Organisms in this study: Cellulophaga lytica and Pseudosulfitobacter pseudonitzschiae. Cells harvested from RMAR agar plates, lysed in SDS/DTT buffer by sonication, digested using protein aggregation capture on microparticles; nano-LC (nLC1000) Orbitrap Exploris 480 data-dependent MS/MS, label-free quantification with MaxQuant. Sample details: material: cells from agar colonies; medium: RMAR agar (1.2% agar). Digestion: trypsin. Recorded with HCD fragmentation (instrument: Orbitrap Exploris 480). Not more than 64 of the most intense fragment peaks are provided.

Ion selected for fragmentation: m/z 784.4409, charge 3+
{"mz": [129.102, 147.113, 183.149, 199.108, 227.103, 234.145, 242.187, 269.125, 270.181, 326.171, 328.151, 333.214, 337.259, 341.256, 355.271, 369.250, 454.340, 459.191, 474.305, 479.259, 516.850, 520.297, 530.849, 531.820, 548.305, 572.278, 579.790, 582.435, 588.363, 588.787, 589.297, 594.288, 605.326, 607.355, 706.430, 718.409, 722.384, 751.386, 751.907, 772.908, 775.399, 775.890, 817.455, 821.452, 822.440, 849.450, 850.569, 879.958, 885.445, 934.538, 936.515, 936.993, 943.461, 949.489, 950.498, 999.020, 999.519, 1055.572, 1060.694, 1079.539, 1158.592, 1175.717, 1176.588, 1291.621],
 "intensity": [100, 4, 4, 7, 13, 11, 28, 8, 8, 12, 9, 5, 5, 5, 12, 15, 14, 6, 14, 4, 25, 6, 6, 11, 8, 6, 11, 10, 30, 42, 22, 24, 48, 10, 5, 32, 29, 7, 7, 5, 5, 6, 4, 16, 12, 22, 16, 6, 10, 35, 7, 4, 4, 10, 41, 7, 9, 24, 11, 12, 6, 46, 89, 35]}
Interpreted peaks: [(147.113, "y1"), (234.145, "y2"), (333.214, "y3"), (548.305, "y5"), (605.326, "y6"), (718.409, "y7"), (849.450, "y8"), (950.498, "y9"), (1079.539, "y10"), (1176.588, "y11"), (1291.621, "y12"), (751.386, "y14^2"), (885.445, "y17^2"), (949.489, "y18^2"), (999.020, "y19^2"), (1055.572, "y20^2"), (242.187, "b2"), (355.271, "b3"), (454.340, "b4"), (582.435, "b5"), (474.305, "b9^2"), (1060.694, "b10"), (530.849, "b10^2"), (1175.717, "b11"), (588.363, "b11^2"), (817.455, "b15^2"), (129.102, "y1-H2O"), (1158.592, "y11-H2O"), (579.790, "y11-H2O^2"), (337.259, "b3-H2O"), (199.108, "internal PE-CO"), (227.103, "internal PE"), (269.125, "internal PGN"), (326.171, "internal PLD"), (328.151, "internal PET"), (341.256, "internal KLV"), (459.191, "internal PETM"), (479.259, "internal PGNPL"), (572.278, "internal PETMI"), (594.288, "internal PGNPLD"), (999.519, "y19^2 M+1")]
Peptide matches: {"LKLVKPGNPLDPETMIGSQVSK": 0.99}
Modifications: none | Elemental formula: C104H179N27O32S | Precursor error: +3.3 ppm | Matched intensity: 72% | Bonds covered: 17 of 21 | Source protein: Aldehyde Dehydrogenase (Celly_1449, F0RIE5) | Order not shown by the fragments: L1-K2, P6-N8, S18-Q19